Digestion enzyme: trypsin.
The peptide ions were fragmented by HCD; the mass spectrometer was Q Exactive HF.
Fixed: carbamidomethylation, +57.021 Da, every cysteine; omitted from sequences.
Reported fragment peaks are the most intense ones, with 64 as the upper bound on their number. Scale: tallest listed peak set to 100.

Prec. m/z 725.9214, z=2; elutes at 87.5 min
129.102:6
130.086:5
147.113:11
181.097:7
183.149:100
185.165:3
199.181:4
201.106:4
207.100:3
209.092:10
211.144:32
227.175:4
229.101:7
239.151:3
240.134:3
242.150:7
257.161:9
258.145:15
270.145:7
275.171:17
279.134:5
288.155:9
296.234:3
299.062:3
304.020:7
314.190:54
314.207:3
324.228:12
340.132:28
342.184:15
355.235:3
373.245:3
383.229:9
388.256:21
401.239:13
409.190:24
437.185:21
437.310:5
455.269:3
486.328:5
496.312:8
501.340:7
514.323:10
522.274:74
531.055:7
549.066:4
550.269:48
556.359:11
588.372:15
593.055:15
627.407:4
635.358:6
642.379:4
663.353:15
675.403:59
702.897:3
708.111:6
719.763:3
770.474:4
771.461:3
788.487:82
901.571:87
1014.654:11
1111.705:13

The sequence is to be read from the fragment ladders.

A precursor at m/z 725.9214 with charge 2+ means a neutral mass of 1449.828 Da.

y series, C-terminal residue first, counted from water plus a proton (19.018):
y1 147.113: +128.095 = K
y2 275.171: +128.058 = Q
y3 388.256: +113.085 = L/I
y4 501.340: +113.084 = L/I
y5 588.372: +87.032 = S
y6 675.403: +87.031 = S
y7 788.487: +113.084 = L/I
y8 901.571: +113.084 = L/I
y9 1014.654: +113.083 = L/I
y10 1111.705: +97.051 = P
Difference between MH+ and the last y ion: 339.13 = a gap, left open

b series read N-terminus first; origin at a proton (1.007):
b2 209.092: +208.085 = perhaps A + H (order unknown)
b3 340.132: +131.040 = M
b4 437.185: +97.053 = P
b5 550.269: +113.084 = L/I
b6 663.353: +113.084 = L/I

What the steps support is (208.085 Da)MPLLLSSLLQK; they leave the rest open. L is written for L/I.

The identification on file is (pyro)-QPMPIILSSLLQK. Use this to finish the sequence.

(pyro)-QP accounts for the 208.085 gap (calc. 208.085).
The peptide's calculated mass is 1449.827 Da.

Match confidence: 0.99
Interpreted peaks: y(1)-H2O (129.10), y(1)-NH3 (130.09), y(1) (147.11), a(2) (181.10), int PI-CO (183.15), int II-CO (199.18), int PM-CO (201.11), b(2) (209.09), int PI (211.14), int II (227.18), int PM (229.10), int LQ (242.15), y(2)-H2O (257.16), y(2)-NH3 (258.15), int LSS-H2O (270.15), y(2) (275.17), int LSS (288.16), int ILS (314.21), int PII (324.23), b(3) (340.13), int MPI (342.18), int LLQ (355.24), y(3) (388.26), int ILSS (401.24), a(4) (409.19), b(4) (437.19), int PIIL (437.31), int MPII (455.27), y(4) (501.34), a(5) (522.27), b(5) (550.27), y(10)(2+) (556.36), y(5) (588.37), a(6) (635.36), b(6) (663.35), y(6) (675.40), y(7)-H2O (770.47), y(7)-NH3 (771.46), y(7) (788.49), y(8) (901.57), y(9) (1014.65), y(10) (1111.71)